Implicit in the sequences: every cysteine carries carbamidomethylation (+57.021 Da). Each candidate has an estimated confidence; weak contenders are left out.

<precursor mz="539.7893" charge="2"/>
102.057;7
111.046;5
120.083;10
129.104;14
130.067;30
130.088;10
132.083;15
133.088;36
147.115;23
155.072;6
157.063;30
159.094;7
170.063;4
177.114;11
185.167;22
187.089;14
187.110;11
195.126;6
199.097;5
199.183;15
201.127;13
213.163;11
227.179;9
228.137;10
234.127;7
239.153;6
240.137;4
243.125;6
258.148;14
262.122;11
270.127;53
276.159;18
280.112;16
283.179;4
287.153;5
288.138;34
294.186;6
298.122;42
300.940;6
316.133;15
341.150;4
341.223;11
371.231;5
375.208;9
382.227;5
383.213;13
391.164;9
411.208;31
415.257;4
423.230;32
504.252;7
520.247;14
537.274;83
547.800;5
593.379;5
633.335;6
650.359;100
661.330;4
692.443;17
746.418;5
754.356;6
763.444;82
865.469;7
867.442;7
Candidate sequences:
* EWLLNFEK (prob. 99%)
Molecular formula: C52H75N11O14 | Calculated monoisotopic mass: 1077.5495 Da | Matched intensity: 61% | Bonds covered: 6 of 7 | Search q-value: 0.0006 | Measured neutral mass: 1077.564 Da
Annotated peaks:
650.359,y5
537.274,y4
763.444,y6
298.122,b2-H2O
288.138,a2
423.230,y3
411.208,b3-H2O
147.115,y1
276.159,y2
199.183,LL-CO internal
316.133,b2
258.148,y2-H2O
129.104,y1-H2O
520.247,y4-NH3
262.122,NF internal
341.223,LLN internal
228.137,LN internal
130.088,y1-NH3
120.083,imm(F)
391.164,NFE internal
375.208,LNF internal
227.179,LL internal
159.094,imm(W)
102.057,a1
504.252,LNFE internal
234.127,NF-CO internal
633.335,y5-NH3
746.418,y6-NH3
382.227,y6++

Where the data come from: Sample details: material: bacterial cells; medium: meat simulation medium; time: exponential growth phase. For digestion, trypsin was used. Instrument: Q Exactive HF-X; fragmentation: HCD.